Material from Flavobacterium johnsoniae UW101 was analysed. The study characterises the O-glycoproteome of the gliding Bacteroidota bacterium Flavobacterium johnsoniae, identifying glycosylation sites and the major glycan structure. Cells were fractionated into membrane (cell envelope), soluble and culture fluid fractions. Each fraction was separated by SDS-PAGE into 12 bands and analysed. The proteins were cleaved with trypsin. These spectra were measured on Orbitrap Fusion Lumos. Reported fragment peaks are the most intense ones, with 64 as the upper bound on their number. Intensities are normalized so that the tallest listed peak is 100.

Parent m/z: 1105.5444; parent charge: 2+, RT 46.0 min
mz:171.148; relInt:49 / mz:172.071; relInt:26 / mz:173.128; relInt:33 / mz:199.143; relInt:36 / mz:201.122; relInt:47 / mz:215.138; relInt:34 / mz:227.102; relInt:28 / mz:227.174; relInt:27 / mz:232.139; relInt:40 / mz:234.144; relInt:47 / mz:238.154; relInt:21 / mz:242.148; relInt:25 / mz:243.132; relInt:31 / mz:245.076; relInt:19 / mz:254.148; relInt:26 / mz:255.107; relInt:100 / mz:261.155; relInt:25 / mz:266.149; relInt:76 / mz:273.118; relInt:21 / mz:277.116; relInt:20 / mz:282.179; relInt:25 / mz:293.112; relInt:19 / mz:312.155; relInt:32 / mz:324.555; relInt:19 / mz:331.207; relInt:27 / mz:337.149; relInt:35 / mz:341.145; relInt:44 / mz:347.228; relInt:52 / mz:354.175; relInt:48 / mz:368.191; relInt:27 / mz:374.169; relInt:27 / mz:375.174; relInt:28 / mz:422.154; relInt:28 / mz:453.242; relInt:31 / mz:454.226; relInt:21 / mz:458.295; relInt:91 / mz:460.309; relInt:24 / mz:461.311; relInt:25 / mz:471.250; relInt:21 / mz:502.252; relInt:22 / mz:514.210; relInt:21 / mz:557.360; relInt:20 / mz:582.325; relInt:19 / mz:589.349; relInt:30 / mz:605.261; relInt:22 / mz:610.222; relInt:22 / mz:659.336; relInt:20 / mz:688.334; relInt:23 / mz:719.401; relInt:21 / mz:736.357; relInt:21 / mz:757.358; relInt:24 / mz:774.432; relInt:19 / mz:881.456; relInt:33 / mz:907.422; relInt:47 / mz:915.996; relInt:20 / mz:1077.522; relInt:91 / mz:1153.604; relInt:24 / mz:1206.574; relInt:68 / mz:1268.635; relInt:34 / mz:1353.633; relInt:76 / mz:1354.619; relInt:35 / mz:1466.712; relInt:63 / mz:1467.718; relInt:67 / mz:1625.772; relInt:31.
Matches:
1) TVVSDEILFEGLGNEFEVGR (99%)
Error: -7.3 ppm; Intensity explained: 28%; Bonds covered: 10 of 19; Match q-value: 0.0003; Taxon: Flavobacterium johnsoniae; Order not shown by the fragments: T1-V2, V3-D5, E6-I7, G11-L12, G13-N14, E15-E17, G19-R20
Peak identities: 1077.52 y10, 1353.63 y12, 1206.57 y11, 1467.72 y13 isotope, 1466.71 y13, 201.12 b2, 907.42 y8, 232.14 y2, 173.13 a2, 331.21 y3, 282.18 b3-H2O, 502.25 b5, 736.36 y6
Looks chimeric with: VVNGTIEDLDASLYEEILSK [z=2] - 199.14 b2, 234.14 y2, 347.23 y3, 460.31 y4, 589.35 y5, 881.46 y7